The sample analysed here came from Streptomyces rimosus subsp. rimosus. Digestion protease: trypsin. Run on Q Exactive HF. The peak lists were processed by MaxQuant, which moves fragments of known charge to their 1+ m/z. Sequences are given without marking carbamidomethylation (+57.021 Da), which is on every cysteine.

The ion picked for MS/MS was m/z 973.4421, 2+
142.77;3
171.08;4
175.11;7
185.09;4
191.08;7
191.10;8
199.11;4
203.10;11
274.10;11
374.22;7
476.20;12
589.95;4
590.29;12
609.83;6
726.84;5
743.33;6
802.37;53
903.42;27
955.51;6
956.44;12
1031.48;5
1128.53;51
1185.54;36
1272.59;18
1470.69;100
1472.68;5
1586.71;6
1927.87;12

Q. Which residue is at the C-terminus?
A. It is arginine (R).

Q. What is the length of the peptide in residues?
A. Residues: 20.

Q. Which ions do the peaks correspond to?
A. 374.22 [y3]; 590.29 [y5]; 802.37 [y7]; 903.42 [y8]; 1031.48 [y10]; 1128.53 [y11]; 1185.54 [y12]; 1272.59 [y13]; 1470.69 [y15]; 203.10 [b2]; 476.20 [b5]; 956.44 [y9-H2O]; 726.84 [y15-H2O^2]; 185.09 [b2-H2O]; 175.11 [a2]; 199.11 [internal PT]; 274.10 [internal SAD]

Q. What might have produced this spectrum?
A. TTSADPTSGPGATPDTDQAR
ID confidence: 99%

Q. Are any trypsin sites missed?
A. None.

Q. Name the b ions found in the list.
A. b2 and b5.